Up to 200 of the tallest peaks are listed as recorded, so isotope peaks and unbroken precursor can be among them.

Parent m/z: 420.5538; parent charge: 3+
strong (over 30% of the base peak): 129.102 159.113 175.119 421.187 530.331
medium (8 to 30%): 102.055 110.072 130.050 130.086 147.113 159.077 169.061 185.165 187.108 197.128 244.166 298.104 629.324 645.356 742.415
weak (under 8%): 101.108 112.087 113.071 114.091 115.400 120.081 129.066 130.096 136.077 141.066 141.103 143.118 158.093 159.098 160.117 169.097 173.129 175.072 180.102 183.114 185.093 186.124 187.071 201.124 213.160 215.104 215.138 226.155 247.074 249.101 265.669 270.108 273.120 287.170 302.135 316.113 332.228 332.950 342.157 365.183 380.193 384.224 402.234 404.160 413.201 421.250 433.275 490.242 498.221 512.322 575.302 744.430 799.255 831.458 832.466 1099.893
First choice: EGEISVDPTGKK
ID confidence: high
Formula: C53H90N14O21; Matched intensity: 33%; Backbone bonds with an ion: 9 of 11; Organism: Bacillus subtilis; Neutral mass: 1258.640 Da; Residues whose order the peaks leave open: E1-G2, G10-K11
Identified fragments: y1 (147.113), y3 (332.228), y4 (433.275), y5 (530.331), y5(2+) (265.669), y6 (645.356), y7 (744.430), y8 (831.458), b2 (187.071), b3 (316.113), y1-H2O (129.102), y1-NH3 (130.086), y5-H2O (512.322), b2-H2O (169.061), b3-H2O (298.104), b5-H2O (498.221), a1 (102.055), a2 (159.077), int(TGK) (287.170), int(SVD) (302.135), int(PTGK) (384.224), int(VDPT) (413.201), imm. K (101.108)

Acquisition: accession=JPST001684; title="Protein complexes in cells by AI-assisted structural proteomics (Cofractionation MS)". The analysed material came from Bacillus subtilis subsp. subtilis str. 168. Experimental condition: strain: 168. Protease used: trypsin. Recorded on Q Exactive.